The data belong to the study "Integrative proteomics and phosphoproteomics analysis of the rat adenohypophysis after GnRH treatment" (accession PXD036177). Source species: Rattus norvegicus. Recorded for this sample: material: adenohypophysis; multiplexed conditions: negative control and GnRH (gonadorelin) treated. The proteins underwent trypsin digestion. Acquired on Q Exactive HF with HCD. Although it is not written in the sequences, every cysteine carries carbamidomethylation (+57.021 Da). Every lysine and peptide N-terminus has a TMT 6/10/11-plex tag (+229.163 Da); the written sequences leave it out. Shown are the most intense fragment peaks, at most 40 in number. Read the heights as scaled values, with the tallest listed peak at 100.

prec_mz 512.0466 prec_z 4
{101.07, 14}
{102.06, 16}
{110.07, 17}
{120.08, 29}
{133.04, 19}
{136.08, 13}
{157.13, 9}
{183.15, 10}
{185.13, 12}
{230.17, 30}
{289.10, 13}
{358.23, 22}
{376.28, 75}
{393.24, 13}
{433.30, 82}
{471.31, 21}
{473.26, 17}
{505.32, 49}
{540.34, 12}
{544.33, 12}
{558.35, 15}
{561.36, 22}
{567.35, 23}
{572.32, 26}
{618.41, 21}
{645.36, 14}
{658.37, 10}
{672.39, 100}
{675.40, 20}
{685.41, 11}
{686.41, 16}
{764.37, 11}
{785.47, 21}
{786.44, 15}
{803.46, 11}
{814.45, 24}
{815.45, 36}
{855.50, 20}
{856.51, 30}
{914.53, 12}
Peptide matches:
1. QLSNLALLCQNQGK: very high
Mods: only the fixed ones | Backbone bonds with an ion: 11 of 13 | Protein match: Kinesin light chain (Klc2, A0A8I5Y868) | Residues: 396-409 | Organism: Rattus norvegicus | Observed mass: 2044.157 Da | Residues the ladder does not order: L7-C9
Fragment ions:
* 101.07 = imm. Q
* 133.04 = imm. C(cam)
* 157.13 = internal LA-CO
* 185.13 = internal LA
* 230.17 = tag ion
* 289.10 = internal CQ
* 358.23 = b_1
* 376.28 = y_1
* 433.30 = y_2
* 471.31 = b_2
* 540.34 = b_3-H2O
* 544.33 = y_3-NH3
* 558.35 = b_3
* 561.36 = y_3
* 658.37 = y_4-NH3
* 672.39 = b_4
* 675.40 = y_4
* 785.47 = b_5
* 803.46 = y_5
* 856.51 = b_6
Probable second peptide in the scan: QDVIEVIEK/3 at m/z 510.98, with b_2 473.26, y_2 505.32, b_3 572.32, y_3 618.41, b_4 685.41, b_5 814.45